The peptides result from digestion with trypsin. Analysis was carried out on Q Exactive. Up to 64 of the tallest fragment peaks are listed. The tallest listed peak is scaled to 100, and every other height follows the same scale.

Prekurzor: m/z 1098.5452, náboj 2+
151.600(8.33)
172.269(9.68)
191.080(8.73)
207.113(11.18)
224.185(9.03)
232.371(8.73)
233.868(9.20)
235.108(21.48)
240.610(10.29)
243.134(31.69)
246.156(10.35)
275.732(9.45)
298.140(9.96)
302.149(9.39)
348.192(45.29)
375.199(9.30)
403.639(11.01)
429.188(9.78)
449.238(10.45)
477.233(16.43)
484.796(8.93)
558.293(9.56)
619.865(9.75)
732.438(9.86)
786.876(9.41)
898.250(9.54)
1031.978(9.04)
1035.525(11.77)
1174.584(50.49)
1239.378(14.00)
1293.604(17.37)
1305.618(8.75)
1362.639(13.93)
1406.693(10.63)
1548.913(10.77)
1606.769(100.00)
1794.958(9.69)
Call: SFLELPFGMPNFQAIEEAR
Assignment confidence: confident
PTMs: none
Elemental formula: C101H150N24O29S
Error: +1.7 ppm
Matched intensity: 58%
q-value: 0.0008
Peak assignments: 207.11 [a2] | 235.11 [b2] | 243.13 [int LE] | 246.16 [y2] | 302.15 [int PFG] | 348.19 [b3] | 375.20 [y3] | 449.24 [a4] | 477.23 [b4] | 1174.58 [y10] | 1305.62 [y11] | 1362.64 [y12] | 1606.77 [y14]